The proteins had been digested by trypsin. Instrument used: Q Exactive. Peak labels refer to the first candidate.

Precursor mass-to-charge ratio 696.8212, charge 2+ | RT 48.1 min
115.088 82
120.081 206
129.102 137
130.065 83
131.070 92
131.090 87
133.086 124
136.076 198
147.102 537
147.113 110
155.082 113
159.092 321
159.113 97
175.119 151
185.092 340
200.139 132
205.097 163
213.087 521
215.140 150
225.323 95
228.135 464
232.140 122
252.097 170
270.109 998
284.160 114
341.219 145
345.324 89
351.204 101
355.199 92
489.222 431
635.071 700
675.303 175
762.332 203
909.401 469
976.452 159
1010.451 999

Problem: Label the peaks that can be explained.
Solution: 175.119 y1 +R, 232.140 y2 +G, 489.222 y4 +PC[+57.0215], 675.303 y5 +W, 762.332 y6 +S, 909.401 y7 +F, 1010.451 y8 +T, 213.087 b2 +DP, 270.109 b3 +G, 252.097 b3-H2O, 185.092 a2, 155.082 internal-PG, 215.140 internal-LT, 120.081 imm F, 159.092 imm W

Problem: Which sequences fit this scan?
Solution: DPGLTFSWPC[+57.0215]GR
Assignment confidence: 0.99

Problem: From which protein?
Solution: Mevalonate kinase (OsJ_31091, B9G817), residues 59 to 70 (not unique: other genes encoding it, 2).

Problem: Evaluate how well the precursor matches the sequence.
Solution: The calculated value is m/z 696.8219, and the resulting error is -1.0 ppm.